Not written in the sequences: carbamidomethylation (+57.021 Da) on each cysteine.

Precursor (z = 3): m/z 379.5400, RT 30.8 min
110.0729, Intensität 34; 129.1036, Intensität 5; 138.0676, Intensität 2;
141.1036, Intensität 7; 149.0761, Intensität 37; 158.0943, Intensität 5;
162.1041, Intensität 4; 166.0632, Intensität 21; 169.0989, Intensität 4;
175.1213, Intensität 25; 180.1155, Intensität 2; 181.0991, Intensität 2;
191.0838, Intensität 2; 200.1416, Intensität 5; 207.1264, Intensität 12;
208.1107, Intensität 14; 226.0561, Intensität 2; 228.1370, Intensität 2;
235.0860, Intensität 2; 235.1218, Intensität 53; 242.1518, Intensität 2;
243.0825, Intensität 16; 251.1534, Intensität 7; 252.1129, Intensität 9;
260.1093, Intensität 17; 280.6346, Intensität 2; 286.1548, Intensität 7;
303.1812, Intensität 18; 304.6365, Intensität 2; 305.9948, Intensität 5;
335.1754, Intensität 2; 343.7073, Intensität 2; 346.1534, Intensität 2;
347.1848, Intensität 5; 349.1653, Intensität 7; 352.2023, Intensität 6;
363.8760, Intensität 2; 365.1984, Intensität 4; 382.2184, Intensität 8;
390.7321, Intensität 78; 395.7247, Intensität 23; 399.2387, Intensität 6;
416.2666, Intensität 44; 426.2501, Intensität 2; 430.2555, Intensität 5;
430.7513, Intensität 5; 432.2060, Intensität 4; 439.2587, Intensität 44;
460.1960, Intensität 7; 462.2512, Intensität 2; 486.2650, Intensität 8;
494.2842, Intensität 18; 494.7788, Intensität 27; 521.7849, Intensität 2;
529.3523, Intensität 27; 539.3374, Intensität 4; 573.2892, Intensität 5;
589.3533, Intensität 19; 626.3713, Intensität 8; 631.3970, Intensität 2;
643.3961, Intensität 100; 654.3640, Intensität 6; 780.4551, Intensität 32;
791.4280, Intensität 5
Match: MQPHNILQR
How sure: 99%
Formula: C48H81N17O13S
Precursor mass error: +5.4 ppm
Explained intensity: 70%
Source protein: Nuclear receptor-interacting protein 3 (NRIP3, Q9NQ35)
Residues: 58-66
Organism: Homo sapiens
Neutral mass: 1135.598 Da
Residues the ladder does not order: M1-Q2
Interpreted peaks: y5+ = 643.40, y6++ = 390.73, PH internal = 235.12, y3+ = 416.27, y7++ = 439.26, H immonium = 110.07, y6+ = 780.46, y8-NH3++ = 494.78, y4+ = 529.35, y1+ = 175.12, y2+ = 303.18, b2+ = 260.11, b2-NH3+ = 243.08, PH-CO internal = 207.13, HN internal = 252.11, y6-NH3++ = 382.22, y5-NH3+ = 626.37, y2-NH3+ = 286.15, PHN internal = 349.17, y3-NH3+ = 399.24, NI-CO internal = 200.14, y1-NH3+ = 158.09, HNI internal = 365.20, NI internal = 228.14, PHNI internal = 462.25, b5++ = 304.64, LQ internal = 242.15

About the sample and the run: The specimen is from Homo sapiens. MS/MS fragmentation: HCD.